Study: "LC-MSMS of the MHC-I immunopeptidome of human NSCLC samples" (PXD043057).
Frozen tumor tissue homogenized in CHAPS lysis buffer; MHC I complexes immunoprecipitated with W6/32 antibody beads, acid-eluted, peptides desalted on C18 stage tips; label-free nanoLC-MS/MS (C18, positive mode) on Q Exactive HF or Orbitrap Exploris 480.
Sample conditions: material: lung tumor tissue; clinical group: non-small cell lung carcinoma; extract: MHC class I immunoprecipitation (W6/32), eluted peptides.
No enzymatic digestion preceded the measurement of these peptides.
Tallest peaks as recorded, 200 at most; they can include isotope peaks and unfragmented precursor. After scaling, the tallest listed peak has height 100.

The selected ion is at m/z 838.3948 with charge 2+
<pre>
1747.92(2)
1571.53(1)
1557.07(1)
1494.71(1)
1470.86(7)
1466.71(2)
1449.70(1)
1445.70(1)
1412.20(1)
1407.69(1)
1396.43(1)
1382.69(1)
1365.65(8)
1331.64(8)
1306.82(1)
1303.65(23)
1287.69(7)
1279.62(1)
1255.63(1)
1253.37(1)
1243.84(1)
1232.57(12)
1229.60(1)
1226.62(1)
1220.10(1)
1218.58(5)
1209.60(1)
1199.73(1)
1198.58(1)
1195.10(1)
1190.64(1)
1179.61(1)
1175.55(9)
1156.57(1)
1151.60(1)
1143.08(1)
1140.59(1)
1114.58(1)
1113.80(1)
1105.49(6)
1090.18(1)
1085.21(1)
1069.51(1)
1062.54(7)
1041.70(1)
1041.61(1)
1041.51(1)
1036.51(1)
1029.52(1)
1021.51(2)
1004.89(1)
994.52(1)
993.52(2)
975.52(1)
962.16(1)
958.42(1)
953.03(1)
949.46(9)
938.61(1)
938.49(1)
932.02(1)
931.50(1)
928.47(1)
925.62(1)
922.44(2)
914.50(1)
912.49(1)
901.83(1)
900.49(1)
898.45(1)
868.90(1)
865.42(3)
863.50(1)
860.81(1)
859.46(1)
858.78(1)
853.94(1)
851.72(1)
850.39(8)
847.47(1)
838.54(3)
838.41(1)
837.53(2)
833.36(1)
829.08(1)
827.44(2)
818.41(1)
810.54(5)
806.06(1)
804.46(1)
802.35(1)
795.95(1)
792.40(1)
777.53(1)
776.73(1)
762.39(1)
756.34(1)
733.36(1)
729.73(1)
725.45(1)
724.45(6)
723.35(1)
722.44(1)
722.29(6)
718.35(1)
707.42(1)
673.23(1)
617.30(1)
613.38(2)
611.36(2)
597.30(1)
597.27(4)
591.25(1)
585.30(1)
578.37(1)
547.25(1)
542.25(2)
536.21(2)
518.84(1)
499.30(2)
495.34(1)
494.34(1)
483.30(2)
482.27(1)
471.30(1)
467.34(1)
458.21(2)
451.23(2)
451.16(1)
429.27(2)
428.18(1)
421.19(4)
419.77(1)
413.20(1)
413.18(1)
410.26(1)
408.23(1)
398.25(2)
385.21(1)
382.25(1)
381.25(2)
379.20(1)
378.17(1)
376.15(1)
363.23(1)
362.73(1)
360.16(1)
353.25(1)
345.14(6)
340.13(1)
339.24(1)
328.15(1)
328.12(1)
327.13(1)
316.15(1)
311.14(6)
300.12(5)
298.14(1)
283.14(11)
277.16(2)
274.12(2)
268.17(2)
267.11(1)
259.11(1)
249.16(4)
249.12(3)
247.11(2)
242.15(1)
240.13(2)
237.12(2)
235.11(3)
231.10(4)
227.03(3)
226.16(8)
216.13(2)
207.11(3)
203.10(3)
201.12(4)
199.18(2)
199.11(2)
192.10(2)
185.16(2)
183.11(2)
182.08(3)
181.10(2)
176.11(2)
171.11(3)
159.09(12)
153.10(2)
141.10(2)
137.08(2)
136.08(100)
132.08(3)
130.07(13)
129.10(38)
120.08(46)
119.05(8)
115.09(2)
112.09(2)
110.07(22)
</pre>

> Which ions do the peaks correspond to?
136.08 → immonium Y
120.08 → immonium F
1303.65 → a11
1232.57 → b10
283.14 → a2
1175.55 → b9
1331.64 → b11
1365.65 → y11
311.14 → b2
345.14 → y2
1105.49 → y9
1218.58 → y10
182.08 → y1
1466.71 → a12
458.21 → b3
112.09 → immonium R-NH3
137.08 → immonium Y iso1
958.42 → y8
1494.71 → b12
327.13 → y2-H2O
718.35 → b5
408.23 → internal FFI

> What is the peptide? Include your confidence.
YFFIFREGDGVYY, probability 99%

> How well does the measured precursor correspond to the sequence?
The m/z should be 838.3932 in theory, so the error is +1.9 ppm.

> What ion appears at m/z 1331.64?
At m/z 1331.64: b11, corresponding to the first 11 residues (YFFIFREGDGV), charge 1+.

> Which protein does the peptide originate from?
RNA polymerase II-associated factor 1 homolog (PAF1, Q8N7H5), residues 311 to 323.

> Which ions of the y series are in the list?
y1, y2, y8, y9, y10 and y11.